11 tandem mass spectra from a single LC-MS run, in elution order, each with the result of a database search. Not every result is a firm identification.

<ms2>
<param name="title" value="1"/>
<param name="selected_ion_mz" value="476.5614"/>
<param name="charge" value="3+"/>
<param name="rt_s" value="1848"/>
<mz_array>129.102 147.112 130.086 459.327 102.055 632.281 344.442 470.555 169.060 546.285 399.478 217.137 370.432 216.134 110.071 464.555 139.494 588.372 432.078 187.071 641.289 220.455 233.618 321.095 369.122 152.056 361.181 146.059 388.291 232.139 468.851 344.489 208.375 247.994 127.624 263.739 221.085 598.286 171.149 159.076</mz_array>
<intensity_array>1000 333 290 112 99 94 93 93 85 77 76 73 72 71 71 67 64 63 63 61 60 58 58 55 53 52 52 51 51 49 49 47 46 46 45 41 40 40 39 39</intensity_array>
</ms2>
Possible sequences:
1) EGVSKDDAEALKK with a calcium ion in place of two protons (+37.947 Da) (unlocalised) (prob. 40%)
2) anything else (prob. 60%)
Ion assignments: y1 at 147.112 | y3 at 388.291 | y4 at 459.327 | y5 at 588.372 | b2 at 187.071 | b12^2 at 641.289 | y1-18 at 129.102 | y1-17 at 130.086 | b2-18 at 169.060 | b6-18 at 598.286 | b12-18^2 at 632.281 | a1 at 102.055 | a2 at 159.076 | precursor-18^3 at 470.555

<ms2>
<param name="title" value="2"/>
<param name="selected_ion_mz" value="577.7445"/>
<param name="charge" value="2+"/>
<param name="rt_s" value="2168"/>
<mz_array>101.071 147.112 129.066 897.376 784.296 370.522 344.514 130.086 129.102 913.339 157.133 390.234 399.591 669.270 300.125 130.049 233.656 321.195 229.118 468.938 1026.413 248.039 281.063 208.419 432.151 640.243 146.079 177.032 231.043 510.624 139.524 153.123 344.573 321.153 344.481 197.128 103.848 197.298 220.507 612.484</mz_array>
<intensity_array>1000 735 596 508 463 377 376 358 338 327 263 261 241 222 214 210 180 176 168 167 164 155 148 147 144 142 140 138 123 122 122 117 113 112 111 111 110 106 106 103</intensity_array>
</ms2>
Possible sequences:
1) GALDC[+305.0682]SGVK (prob. 85%)
2) anything else (prob. 15%)
Calculated mass: 1153.4744 Da; From protein: Small ribosomal subunit protein uS12 (rpsL, P0A7S5)
Ion assignments: y1 at 147.112 | y4 at 390.234 | y6 at 913.339 | y7 at 1026.413 | b2 at 129.066 | y1-18 at 129.102 | y1-17 at 130.086 | a2 at 101.071

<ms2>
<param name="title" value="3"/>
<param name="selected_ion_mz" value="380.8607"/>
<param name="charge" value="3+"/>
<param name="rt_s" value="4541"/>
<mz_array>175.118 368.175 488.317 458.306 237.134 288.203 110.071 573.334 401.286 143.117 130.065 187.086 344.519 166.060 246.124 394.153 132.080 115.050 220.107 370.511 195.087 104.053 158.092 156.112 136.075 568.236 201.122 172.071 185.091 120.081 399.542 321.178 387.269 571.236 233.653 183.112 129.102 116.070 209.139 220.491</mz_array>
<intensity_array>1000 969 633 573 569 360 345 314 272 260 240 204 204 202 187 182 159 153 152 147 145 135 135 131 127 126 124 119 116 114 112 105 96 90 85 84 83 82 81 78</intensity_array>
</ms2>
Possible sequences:
1) VHMPCN[+0.9840]GILR (prob. 99%)
Calculated mass: 1139.5580 Da; From protein: Phosphatidylserine decarboxylase proenzyme (psd, P0A8K3)
Ion assignments: y1 at 175.118 | y2 at 288.203 | y3 at 401.286 | y4 at 458.306 | y5 at 573.334 | b2 at 237.134 | b3 at 368.175 | b5 at 568.236 | y1-17 at 158.092 | a2 at 209.139 | imm(M) at 104.053 | imm(H) at 110.071

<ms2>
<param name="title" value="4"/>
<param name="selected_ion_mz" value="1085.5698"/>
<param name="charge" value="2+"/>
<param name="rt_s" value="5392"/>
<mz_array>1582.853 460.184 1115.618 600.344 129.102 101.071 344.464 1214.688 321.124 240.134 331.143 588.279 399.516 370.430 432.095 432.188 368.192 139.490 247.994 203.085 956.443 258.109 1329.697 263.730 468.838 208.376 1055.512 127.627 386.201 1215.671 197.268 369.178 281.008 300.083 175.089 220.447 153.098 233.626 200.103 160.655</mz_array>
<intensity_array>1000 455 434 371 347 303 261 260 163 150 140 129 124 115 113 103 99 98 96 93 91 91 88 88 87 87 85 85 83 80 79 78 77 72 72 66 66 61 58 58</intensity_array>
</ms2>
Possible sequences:
1) MAQEKPGVDVPVYGVPINTR (prob. 40%)
2) anything else (prob. 60%)
Ion assignments: y5 at 600.344 | y10 at 1115.618 | y11 at 1214.688 | y12 at 1329.697 | y15 at 1582.853 | b2 at 203.085 | b3 at 331.143 | b4 at 460.184 | b5 at 588.279 | b9 at 956.443 | b10 at 1055.512 | a2 at 175.089 | a4 at 432.188 | internal-AQ at 200.103 | internal-QE at 258.109 | internal-QEK-18 at 368.192 | internal-PGVD at 369.178 | internal-QEK at 386.201 | imm(Q) at 101.071

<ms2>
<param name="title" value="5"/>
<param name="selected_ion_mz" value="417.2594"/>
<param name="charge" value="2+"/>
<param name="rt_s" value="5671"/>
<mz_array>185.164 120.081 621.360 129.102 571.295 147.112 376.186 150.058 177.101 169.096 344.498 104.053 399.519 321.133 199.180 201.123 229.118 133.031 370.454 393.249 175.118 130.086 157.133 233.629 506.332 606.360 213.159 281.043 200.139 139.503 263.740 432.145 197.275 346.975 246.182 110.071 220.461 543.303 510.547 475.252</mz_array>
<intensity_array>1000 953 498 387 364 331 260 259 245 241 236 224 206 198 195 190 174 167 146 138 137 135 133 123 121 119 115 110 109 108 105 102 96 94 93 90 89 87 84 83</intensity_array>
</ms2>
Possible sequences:
1) VIDLFVK (prob. 99%)
Calculated mass: 832.5058 Da; From protein: Phosphatidylserine decarboxylase proenzyme (psd, P0A8K3)
Ion assignments: y1 at 147.112 | y2 at 246.182 | y3 at 393.249 | y4 at 506.332 | y5 at 621.360 | b2 at 213.159 | y1-18 at 129.102 | y1-17 at 130.086 | a2 at 185.164 | internal-DLF at 376.186 | internal-DLFV at 475.252 | imm(F) at 120.081

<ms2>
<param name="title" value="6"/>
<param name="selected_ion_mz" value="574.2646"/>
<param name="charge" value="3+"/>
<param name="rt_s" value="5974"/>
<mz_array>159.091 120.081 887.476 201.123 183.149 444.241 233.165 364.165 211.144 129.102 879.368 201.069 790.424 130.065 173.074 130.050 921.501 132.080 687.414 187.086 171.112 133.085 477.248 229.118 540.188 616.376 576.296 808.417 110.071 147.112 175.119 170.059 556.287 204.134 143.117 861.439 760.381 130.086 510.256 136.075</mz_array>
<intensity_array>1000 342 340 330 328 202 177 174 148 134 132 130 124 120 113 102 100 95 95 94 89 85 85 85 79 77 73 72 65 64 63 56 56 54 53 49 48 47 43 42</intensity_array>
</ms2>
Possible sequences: no reliable match

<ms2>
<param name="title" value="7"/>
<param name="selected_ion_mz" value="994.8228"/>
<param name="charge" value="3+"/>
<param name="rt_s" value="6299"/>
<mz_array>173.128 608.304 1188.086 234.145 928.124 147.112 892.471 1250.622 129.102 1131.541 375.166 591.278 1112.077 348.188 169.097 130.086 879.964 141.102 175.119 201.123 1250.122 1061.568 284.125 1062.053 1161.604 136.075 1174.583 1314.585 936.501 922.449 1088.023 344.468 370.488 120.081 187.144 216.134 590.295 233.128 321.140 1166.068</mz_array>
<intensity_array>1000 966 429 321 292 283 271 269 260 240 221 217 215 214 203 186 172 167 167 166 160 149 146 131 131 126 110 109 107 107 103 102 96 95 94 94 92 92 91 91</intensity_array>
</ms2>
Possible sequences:
1) SIPADPAPELGLDTSRPIMYVLPYNSK + a calcium ion in place of two protons (+37.947 Da) (site open) (prob. 40%)
2) anything else (prob. 60%)
Ion assignments: y1 at 147.112 | y2 at 234.145 | y3 at 348.188 | y5 at 608.304 | y20^2 at 1166.068 | y22^2 at 1250.122 | y25^3 at 928.124 | b2 at 201.123 | b13 at 1314.585 | b21^2 at 1131.541 | b22^2 at 1188.086 | y1-18 at 129.102 | y1-17 at 130.086 | y2-18 at 216.134 | y5-18 at 590.295 | y5-17 at 591.278 | a2 at 173.128 | internal-PA-28 at 141.102 | internal-PA at 169.097 | internal-PAD at 284.125 | internal-PYN at 375.166 | imm(Y) at 136.075 | y22^2 iso1 at 1250.622

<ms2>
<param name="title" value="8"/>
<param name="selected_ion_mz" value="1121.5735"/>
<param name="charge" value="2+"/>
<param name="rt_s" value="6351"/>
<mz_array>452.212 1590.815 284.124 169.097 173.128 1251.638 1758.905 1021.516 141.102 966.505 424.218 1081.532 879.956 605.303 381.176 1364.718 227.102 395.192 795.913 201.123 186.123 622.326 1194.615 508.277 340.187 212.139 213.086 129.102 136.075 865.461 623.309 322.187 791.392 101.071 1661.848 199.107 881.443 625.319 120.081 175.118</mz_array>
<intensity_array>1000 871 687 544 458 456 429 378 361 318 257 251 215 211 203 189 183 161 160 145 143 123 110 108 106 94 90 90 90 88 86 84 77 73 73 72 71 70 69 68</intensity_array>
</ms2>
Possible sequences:
1) SIPADPAPELGLDTSRPIMYV (prob. 99%)
Calculated mass: 2241.1351 Da; From protein: Glycerol-3-phosphate acyltransferase (plsB, P58130)
Ion assignments: y5 at 622.326 | y7 at 865.461 | y8 at 966.505 | y9 at 1081.532 | y10 at 1194.615 | y11 at 1251.638 | y12 at 1364.718 | y14 at 1590.815 | y14^2 at 795.913 | y15 at 1661.848 | y16 at 1758.905 | y16^2 at 879.956 | y19^2 at 1021.516 | b2 at 201.123 | a2 at 173.128 | internal-PA-28 at 141.102 | internal-PA at 169.097 | internal-PE-28 at 199.107 | internal-DP at 213.086 | internal-PE at 227.102 | internal-PAD at 284.124 | internal-PEL at 340.187 | internal-PADP at 381.176 | internal-PAPE at 395.192 | internal-PADPA at 452.212 | internal-PAPEL at 508.277 | internal-PELGLD at 625.319 | imm(Y) at 136.075

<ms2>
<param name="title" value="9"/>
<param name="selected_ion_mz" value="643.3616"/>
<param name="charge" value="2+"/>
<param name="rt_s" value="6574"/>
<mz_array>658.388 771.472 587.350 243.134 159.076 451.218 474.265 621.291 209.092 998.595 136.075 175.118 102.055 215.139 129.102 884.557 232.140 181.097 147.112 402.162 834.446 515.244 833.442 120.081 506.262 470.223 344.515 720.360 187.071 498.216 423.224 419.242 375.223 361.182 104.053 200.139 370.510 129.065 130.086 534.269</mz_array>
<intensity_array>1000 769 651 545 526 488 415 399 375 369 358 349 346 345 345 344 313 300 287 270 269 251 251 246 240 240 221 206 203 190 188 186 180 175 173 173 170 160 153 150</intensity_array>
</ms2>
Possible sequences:
1) TGENLLALLEGR (prob. 99%)
Calculated mass: 1284.7038 Da; From protein: Small ribosomal subunit protein uS4 (rpsD, P0A7W0)
Ion assignments: y1 at 175.118 | y2 at 232.140 | y3 at 361.182 | y4 at 474.265 | y5 at 587.350 | y6 at 658.388 | y7 at 771.472 | y8 at 884.557 | y9 at 998.595 | b2 at 159.076 | b4 at 402.162 | b5 at 515.244 | b5-17 at 498.216 | internal-GE at 187.071 | internal-LE-28 at 215.139 | internal-LE at 243.134 | imm(E) at 102.055

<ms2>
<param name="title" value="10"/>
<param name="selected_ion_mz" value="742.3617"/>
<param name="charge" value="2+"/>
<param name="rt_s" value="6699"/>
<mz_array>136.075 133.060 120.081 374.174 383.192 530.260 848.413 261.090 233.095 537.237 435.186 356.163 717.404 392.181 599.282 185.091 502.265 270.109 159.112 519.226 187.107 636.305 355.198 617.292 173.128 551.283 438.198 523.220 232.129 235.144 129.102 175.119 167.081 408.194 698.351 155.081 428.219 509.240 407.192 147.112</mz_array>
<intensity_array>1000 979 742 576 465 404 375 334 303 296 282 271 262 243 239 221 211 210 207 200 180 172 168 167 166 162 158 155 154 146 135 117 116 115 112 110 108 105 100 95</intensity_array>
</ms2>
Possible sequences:
1) EMIYVPGDLFSVN (prob. 99%)
Calculated mass: 1482.7065 Da; From protein: Phosphatidylserine decarboxylase proenzyme (psd, P0A8K3)
Ion assignments: y1 at 133.060 | y2 at 232.129 | y8 at 848.413 | b2 at 261.090 | b3 at 374.174 | b4 at 537.237 | b5 at 636.305 | b3-18 at 356.163 | b4-18 at 519.226 | a2 at 233.095 | a4 at 509.240 | internal-PG at 155.081 | internal-SV-28 at 159.112 | internal-SV at 187.107 | internal-PGD at 270.109 | internal-PGDL at 383.192 | internal-MIY at 408.194 | internal-PGDLF at 530.260 | internal-PGDLFS at 617.292 | imm(F) at 120.081 | imm(Y) at 136.075

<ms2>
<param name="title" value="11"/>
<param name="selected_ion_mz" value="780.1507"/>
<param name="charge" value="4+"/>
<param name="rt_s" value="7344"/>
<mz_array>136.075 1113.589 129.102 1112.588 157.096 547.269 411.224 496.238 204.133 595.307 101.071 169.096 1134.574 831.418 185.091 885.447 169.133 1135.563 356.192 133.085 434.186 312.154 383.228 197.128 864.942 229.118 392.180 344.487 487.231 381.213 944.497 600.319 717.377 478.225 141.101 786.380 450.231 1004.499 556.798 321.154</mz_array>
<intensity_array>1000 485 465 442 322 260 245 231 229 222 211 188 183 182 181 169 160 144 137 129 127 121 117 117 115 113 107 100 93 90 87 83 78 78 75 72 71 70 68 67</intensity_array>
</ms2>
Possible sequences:
1) GVQAMLDAVIDYLPSPVDVPAINGILDDGK plus a sodium ion in place of a proton (+21.982 Da), site not determined (prob. 40%)
2) anything else (prob. 60%)
Ion assignments: y2 at 204.133 | y4 at 434.186 | y5 at 547.269 | y7 at 717.377 | y8 at 831.418 | y9 at 944.497 | y11 at 1112.588 | y11^2 at 556.798 | y17^2 at 864.942 | b2 at 157.096 | b4 at 356.192 | b5 at 487.231 | b6 at 600.319 | b8 at 786.380 | b9 at 885.447 | a2 at 129.102 | internal-PA-28 at 141.101 | internal-PA at 169.096 | internal-PV-28 at 169.133 | internal-PS at 185.091 | internal-PV at 197.128 | internal-LD at 229.118 | internal-PSPV at 381.213 | internal-IDY at 392.180 | imm(Q) at 101.071 | imm(Y) at 136.075 | y11 iso1 at 1113.589

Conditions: A multicistronic plasmid carrying several genes relevant to a synthetic cell, forming a partial minimal genome, was expressed in the recombinant PURE cell-free system. The sample: material: cell-free expression reaction (PURE system); time: 16 h at 37 °C; extract: tryptic digest. Proteins were digested with trypsin. The measurements were made on Q Exactive.